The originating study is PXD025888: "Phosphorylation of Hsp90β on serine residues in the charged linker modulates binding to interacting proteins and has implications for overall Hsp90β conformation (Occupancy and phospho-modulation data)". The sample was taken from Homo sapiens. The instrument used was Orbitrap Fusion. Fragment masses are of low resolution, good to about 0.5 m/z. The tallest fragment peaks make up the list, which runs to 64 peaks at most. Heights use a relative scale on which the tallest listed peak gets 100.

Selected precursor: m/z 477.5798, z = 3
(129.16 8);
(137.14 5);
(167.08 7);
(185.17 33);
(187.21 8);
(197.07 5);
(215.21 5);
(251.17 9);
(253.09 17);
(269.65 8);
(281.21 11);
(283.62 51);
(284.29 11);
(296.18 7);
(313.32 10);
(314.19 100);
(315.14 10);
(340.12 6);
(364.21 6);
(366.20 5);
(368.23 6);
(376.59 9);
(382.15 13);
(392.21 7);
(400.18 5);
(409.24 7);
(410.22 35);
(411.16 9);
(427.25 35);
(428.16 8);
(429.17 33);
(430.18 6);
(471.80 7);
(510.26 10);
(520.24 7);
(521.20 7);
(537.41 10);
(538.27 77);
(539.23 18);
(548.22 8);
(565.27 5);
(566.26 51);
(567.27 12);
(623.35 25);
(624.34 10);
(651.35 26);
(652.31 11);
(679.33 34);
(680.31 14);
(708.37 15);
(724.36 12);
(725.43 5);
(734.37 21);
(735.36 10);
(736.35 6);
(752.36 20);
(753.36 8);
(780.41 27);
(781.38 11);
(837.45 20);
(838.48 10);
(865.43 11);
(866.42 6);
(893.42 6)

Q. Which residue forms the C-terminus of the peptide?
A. Arginine [R].

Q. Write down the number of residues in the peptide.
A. 11 residues long.

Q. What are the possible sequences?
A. R[+10.0083]NEQLTLHDER[+10.0083] (confidence 99%)

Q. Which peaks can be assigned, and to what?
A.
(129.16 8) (unknown);
(137.14 5) (unknown);
(167.08 7) (y(1)-H2O);
(185.17 33) (y(1));
(187.21 8) (unknown);
(197.07 5) (unknown);
(215.21 5) (y(3) 2+);
(251.17 9) (unknown);
(253.09 17) (a(2));
(269.65 8) (b(4) 2+);
(281.21 11) (b(2));
(283.62 51) (y(4) 2+);
(284.29 11) (unknown);
(296.18 7) (y(2)-H2O);
(313.32 10) (unknown);
(314.19 100) (y(2));
(315.14 10) (unknown);
(340.12 6) (y(5) 2+);
(364.21 6) (unknown);
(366.20 5) (unknown);
(368.23 6) (unknown);
(376.59 9) (b(6) 2+);
(382.15 13) (unknown);
(392.21 7) (b(3)-H2O);
(400.18 5) (unknown);
(409.24 7) (unknown);
(410.22 35) (b(3));
(411.16 9) (unknown);
(427.25 35) (unknown);
(428.16 8) (unknown);
(429.17 33) (y(3));
(430.18 6) (y(3) isotope);
(471.80 7) (unknown);
(510.26 10) (a(4));
(520.24 7) (b(4)-H2O);
(521.20 7) (unknown);
(537.41 10) (unknown);
(538.27 77) (b(4));
(539.23 18) (b(4) isotope);
(548.22 8) (y(4)-H2O);
(565.27 5) (unknown);
(566.26 51) (y(4));
(567.27 12) (y(4) isotope);
(623.35 25) (unknown);
(624.34 10) (unknown);
(651.35 26) (b(5));
(652.31 11) (b(5) isotope);
(679.33 34) (y(5));
(680.31 14) (y(5) isotope);
(708.37 15) (unknown);
(724.36 12) (unknown);
(725.43 5) (unknown);
(734.37 21) (b(6)-H2O);
(735.36 10) (b(6)-H2O isotope);
(736.35 6) (unknown);
(752.36 20) (b(6));
(753.36 8) (b(6) isotope);
(780.41 27) (y(6));
(781.38 11) (y(6) isotope);
(837.45 20) (unknown);
(838.48 10) (unknown);
(865.43 11) (b(7));
(866.42 6) (b(7) isotope);
(893.42 6) (y(7))

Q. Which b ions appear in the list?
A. b2, b3, b4, b5, b6 and b7.

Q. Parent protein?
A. Protein LTV1 homolog (LTV1, Q96GA3), residues 252 to 262.

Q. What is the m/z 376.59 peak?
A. The annotation at m/z 376.59 is b(6) 2+, which stands for the first 6 residues (RNEQLT), charge 2+.